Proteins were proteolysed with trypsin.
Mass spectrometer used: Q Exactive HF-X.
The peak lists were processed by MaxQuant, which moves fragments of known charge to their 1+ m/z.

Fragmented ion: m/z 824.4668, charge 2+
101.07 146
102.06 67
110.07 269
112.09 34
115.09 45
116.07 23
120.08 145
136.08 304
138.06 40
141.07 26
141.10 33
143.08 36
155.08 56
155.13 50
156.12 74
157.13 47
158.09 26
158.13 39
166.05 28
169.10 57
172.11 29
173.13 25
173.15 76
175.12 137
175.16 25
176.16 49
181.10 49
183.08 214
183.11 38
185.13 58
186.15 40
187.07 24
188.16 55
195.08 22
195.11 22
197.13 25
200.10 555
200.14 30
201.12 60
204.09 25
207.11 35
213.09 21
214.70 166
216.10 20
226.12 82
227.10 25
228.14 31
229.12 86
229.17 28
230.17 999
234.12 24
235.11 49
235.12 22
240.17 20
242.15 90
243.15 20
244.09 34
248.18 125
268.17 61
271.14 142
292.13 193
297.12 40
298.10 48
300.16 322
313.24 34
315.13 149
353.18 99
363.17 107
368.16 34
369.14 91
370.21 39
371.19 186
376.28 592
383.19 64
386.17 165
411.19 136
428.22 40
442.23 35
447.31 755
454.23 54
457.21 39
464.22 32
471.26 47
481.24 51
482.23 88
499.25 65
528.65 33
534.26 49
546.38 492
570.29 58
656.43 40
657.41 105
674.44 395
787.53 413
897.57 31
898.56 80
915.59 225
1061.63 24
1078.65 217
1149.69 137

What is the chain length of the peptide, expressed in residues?
Residues: 13.

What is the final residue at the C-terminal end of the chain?
Lysine, i.e. K.

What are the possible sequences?
AQADLAYQLQVAK(tmt)
Estimated probability: 99%

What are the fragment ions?
376.28: y1 | 447.31: y2 | 546.38: y3 | 674.44: y4 | 787.53: y5 | 915.59: y6 | 1078.65: y7 | 1149.69: y8 | 200.10: b2 | 271.14: b3 | 386.17: b4 | 499.25: b5 | 570.29: b6 | 656.43: y4-H2O | 657.41: y4-NH3 | 898.56: y6-NH3 | 1061.63: y7-NH3 | 183.08: b2-NH3 | 368.16: b4-H2O | 369.14: b4-NH3 | 481.24: b5-H2O | 482.23: b5-NH3 | 172.11: a2 | 243.15: a3 | 471.26: a5 | 157.13: int(LA-CO) | 185.13: int(LA) | 187.07: int(AD) | 200.14: int(QV-CO) | 201.12: int(DL-CO) | 207.11: int(AY-CO) | 228.14: int(QV) | 229.12: int(DL) | 235.11: int(AY) | 242.15: int(QL) | 292.13: int(YQ) | 300.16: int(ADL) | 315.13: int(QAD) | 363.17: int(AYQ) | 370.21: int(QLQ) | 371.19: int(ADLA) | 428.22: int(QADL) | 101.07: immonium Q | 136.08: immonium Y | 230.17: whole tag

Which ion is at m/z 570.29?
At m/z 570.29: b6, corresponding to the first 6 residues (AQADLA), charge 1+.